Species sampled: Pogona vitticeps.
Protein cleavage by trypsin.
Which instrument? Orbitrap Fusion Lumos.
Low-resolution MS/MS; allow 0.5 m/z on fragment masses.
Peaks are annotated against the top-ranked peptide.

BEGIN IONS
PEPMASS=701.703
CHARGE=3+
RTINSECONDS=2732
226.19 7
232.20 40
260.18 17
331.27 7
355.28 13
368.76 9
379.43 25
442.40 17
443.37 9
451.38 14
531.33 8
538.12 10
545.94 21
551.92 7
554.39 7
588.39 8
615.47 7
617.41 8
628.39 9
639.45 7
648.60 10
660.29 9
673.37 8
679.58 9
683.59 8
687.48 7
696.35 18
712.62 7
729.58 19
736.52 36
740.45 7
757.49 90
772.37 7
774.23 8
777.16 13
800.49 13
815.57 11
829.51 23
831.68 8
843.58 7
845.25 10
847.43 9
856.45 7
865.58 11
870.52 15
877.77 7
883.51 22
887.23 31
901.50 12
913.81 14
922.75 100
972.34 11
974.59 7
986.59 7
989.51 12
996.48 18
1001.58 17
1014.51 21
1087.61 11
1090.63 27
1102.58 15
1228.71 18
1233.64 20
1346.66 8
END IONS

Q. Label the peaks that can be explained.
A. y5 at 531.33, y6 +E at 660.29, y7 +P at 757.49, y7^2 at 379.43, y8 +I at 870.52, y9 +M at 1001.58, y12 +GGI at 1228.71, y14^2 +TK at 729.58, y16^2 +TV at 829.51, y17^2 +D at 887.23, y18^2 +A at 922.75, y19^2 +V at 972.34, y19^3 at 648.60, b2 +C[Carbamidomethyl]V at 260.18, b3 +A at 331.27, b10 at 989.51, b11 +I at 1102.58, b11^2 at 551.92, b12 +M at 1233.64, b12^2 at 617.41, b13 +I at 1346.66, y7-17 at 740.45, a2 at 232.20, a8 at 847.43

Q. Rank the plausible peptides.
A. C[Carbamidomethyl]VADTVTKGGIMIPEKAQGK
Match probability: 99%

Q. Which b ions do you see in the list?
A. b2, b3, b10, b11, b12 and b13.